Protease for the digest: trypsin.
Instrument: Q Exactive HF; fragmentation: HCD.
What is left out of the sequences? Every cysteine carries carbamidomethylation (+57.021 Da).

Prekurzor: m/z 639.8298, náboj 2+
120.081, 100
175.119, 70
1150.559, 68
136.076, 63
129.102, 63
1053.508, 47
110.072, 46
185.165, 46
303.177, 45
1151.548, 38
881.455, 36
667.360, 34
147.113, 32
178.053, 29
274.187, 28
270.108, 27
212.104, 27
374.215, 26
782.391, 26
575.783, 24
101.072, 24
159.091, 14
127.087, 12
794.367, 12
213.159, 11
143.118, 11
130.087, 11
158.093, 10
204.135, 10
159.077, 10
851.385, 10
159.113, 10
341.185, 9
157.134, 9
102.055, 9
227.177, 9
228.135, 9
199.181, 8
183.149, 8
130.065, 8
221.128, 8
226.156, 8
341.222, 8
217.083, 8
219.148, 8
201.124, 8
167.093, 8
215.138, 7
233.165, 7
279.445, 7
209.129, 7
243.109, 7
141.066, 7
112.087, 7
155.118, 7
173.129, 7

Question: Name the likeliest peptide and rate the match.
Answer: KPGDVDMTIFR
ID confidence: confident

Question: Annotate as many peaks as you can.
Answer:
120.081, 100 immonium F
175.119, 70 y1
1150.559, 68 y10
136.076, 63 ?
129.102, 63 ?
1053.508, 47 y9
110.072, 46 ?
185.165, 46 ?
303.177, 45 ?
1151.548, 38 ?
881.455, 36 y7
667.360, 34 y5
147.113, 32 ?
178.053, 29 ?
274.187, 28 ?
270.108, 27 int(PGD)
212.104, 27 ?
374.215, 26 ?
782.391, 26 y6
575.783, 24 y10²⁺
101.072, 24 ?
159.091, 14 ?
127.087, 12 ?
794.367, 12 ?
213.159, 11 ?
143.118, 11 ?
130.087, 11 ?
158.093, 10 y1-NH3
204.135, 10 ?
159.077, 10 ?
851.385, 10 ?
159.113, 10 ?
341.185, 9 ?
157.134, 9 ?
102.055, 9 ?
227.177, 9 ?
228.135, 9 ?
199.181, 8 ?
183.149, 8 ?
130.065, 8 ?
221.128, 8 ?
226.156, 8 b2
341.222, 8 ?
217.083, 8 ?
219.148, 8 ?
201.124, 8 ?
167.093, 8 ?
215.138, 7 ?
233.165, 7 ?
279.445, 7 ?
209.129, 7 b2-NH3
243.109, 7 ?
141.066, 7 ?
112.087, 7 immonium R-NH3
155.118, 7 ?
173.129, 7 ?

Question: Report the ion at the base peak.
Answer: The signal at m/z 120.081 corresponds to immonium F, namely the immonium ion of phenylalanine.

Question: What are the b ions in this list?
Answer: b2.

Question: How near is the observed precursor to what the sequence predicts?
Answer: Calculated m/z: 639.8292; error: +1.0 ppm.

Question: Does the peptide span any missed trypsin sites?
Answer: Zero.